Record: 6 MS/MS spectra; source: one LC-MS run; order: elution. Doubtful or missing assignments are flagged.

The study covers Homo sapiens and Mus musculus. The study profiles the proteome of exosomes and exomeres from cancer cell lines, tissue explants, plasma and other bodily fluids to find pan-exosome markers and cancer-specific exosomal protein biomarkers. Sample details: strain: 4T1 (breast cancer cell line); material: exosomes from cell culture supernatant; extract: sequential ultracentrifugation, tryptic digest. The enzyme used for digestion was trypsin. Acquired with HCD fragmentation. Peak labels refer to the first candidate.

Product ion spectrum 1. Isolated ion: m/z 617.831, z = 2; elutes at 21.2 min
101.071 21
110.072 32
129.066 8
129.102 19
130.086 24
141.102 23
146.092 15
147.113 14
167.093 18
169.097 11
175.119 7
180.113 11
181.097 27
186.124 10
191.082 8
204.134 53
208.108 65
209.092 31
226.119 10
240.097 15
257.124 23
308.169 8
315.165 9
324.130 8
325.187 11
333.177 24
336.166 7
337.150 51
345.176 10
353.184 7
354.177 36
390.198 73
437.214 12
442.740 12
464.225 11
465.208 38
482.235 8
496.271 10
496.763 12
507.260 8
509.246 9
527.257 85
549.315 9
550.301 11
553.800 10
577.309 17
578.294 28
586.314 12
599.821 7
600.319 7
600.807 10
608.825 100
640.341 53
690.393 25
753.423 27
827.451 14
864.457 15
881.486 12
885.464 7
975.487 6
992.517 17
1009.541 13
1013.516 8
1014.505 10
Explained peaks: 101.071 = a1, 110.072 = immonium H, 129.102 = y1-H2O, 130.086 = y1-NH3, 147.113 = y1, 208.108 = b2-H2O, 209.092 = b2-NH3, 226.119 = b2, 257.124 = QQ internal, 308.169 = IHG internal, 315.165 = y2-H2O, 333.177 = y2, 336.166 = b3-H2O, 337.150 = b3-NH3, 354.177 = b3, 390.198 = y3, 442.740 = b8-H2O++, 464.225 = b4-H2O, 465.208 = b4-NH3, 482.235 = b4, 496.271 = y8-H2O++, 496.763 = y8-NH3++, 509.246 = y4-H2O, 527.257 = y4, 553.800 = y9++, 577.309 = b5-H2O, 578.294 = b5-NH3, 608.825 = precursor-H2O++, 640.341 = y5, 690.393 = b6-H2O, 753.423 = y6, 827.451 = b7-H2O, 864.457 = y7-NH3, 881.486 = y7, 885.464 = b8-NH3, 992.517 = y8-NH3, 1009.541 = y8
Matches:
  QPQQIIHGE[Carbamidomethyl]K	0.60
  QPQQIIHGEK[Carbamidomethyl]	0.10
Same sequence; the site is what is uncertain.

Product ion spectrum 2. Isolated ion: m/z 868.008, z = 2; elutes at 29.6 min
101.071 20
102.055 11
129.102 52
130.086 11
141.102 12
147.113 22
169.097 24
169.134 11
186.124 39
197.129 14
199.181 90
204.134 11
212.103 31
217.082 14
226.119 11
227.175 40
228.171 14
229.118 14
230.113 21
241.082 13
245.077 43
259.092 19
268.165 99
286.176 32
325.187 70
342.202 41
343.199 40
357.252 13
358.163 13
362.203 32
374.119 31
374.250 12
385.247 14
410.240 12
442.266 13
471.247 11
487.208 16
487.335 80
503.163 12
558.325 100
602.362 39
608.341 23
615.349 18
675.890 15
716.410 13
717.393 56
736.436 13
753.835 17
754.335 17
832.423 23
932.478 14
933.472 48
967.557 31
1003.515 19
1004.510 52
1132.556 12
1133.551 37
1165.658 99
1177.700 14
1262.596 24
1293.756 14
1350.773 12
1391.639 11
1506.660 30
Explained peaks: 101.071 = a1, 129.102 = y1-H2O, 130.086 = y1-NH3, 147.113 = y1, 212.103 = b2-H2O, 230.113 = b2, 325.187 = b3-H2O, 343.199 = b3, 362.203 = y3, 410.240 = PVNV internal, 442.266 = b4, 558.325 = y5, 608.341 = PTPVNV internal, 967.557 = y9, 1165.658 = y11, 1177.700 = b11, 1293.756 = y12
Matches:
  [Carbamidomethyl]-ATLVKPTPVNVPVSQK	0.60

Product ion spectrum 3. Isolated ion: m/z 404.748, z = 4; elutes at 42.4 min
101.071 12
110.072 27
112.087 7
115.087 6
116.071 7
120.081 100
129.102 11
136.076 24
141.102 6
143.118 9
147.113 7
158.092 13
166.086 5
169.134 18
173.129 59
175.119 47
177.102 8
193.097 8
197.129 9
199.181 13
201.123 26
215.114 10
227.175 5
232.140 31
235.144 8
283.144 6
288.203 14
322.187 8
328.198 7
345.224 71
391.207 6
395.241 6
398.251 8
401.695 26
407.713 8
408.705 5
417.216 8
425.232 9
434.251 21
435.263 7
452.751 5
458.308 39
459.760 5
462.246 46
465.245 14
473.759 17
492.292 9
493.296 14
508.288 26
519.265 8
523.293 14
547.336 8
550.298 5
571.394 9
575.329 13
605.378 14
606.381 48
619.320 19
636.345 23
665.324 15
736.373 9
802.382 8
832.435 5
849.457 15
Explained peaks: 101.071 = immonium Q, 110.072 = immonium H, 112.087 = immonium R-NH3, 143.118 = a1, 158.092 = y1-NH3, 175.119 = y1, 215.114 = y2-NH3, 232.140 = y2, 328.198 = y3-NH3, 345.224 = y3, 425.232 = b7++, 458.308 = y4, 465.245 = b8-NH3++, 473.759 = b8++, 523.293 = b9++, 571.394 = y5, 736.373 = b6, 832.435 = b7-NH3, 849.457 = b7
Matches:
  [Carbamidomethyl]-IDHQGKLPVLLLGR	0.35
  IDH[Carbamidomethyl]QGKLPVLLLGR	0.20
  IDHQGK[Carbamidomethyl]LPVLLLGR	0.10
  ID[Carbamidomethyl]HQGKLPVLLLGR	0.05
Same sequence; the site is what is uncertain.

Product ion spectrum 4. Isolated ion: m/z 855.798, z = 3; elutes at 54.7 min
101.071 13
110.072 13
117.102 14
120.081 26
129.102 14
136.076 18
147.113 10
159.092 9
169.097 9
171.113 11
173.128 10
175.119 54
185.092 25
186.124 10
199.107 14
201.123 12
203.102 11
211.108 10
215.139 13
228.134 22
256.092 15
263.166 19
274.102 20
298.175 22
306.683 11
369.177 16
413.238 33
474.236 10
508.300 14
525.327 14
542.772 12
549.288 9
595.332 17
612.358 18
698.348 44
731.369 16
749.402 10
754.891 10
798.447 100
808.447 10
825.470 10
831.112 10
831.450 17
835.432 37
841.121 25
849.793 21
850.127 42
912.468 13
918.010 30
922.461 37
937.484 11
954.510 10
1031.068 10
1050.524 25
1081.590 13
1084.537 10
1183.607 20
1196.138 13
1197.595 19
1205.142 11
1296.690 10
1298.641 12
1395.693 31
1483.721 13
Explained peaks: 101.071 = immonium Q, 175.119 = y1, 256.092 = b2-H2O, 263.166 = y4++, 274.102 = b2, 306.683 = y5++, 369.177 = b3-H2O, 413.238 = y7++, 508.300 = y4-NH3, 525.327 = y4, 542.772 = b10++, 595.332 = y5-NH3, 612.358 = y5, 731.369 = b6, 798.447 = y22+++, 808.447 = y7-NH3, 825.470 = y7, 849.793 = precursor-H2O+++, 850.127 = precursor-NH3+++, 918.010 = y17++, 937.484 = y8-NH3, 954.510 = y8, 1031.068 = y19-NH3++, 1081.590 = y20-NH3++, 1084.537 = b10, 1183.607 = b11, 1196.138 = b22++, 1296.690 = b12
Matches:
  [Carbamidomethyl]-DTLTSRPAQGVITTLENVSPPRR	0.20
  D[Carbamidomethyl]TLTSRPAQGVITTLENVSPPRR	0.15
Same sequence; the site is what is uncertain.

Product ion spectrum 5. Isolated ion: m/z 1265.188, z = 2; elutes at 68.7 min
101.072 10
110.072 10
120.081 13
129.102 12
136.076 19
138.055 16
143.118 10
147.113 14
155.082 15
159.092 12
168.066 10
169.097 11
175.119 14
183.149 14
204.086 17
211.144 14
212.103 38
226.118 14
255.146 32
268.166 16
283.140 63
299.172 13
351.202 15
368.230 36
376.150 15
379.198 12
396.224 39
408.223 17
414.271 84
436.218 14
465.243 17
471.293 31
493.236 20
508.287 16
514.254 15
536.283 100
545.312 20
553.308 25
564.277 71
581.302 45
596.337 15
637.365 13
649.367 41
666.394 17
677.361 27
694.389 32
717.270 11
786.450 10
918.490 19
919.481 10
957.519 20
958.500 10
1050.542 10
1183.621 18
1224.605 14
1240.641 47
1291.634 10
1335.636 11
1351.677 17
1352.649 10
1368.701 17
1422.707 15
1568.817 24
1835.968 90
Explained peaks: none
Matches: not identified

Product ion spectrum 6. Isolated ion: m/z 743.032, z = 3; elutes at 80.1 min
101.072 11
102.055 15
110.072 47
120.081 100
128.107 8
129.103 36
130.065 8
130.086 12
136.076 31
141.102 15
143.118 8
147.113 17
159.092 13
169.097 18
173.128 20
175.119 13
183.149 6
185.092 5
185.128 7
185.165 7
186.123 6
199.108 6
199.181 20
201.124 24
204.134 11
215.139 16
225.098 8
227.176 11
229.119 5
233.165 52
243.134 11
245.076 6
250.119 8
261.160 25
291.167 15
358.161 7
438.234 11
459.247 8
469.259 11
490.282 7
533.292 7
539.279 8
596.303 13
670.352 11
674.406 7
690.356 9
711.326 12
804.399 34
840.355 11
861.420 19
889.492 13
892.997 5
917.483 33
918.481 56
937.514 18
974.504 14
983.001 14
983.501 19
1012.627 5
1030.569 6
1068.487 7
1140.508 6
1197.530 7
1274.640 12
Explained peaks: none
Matches: no confident match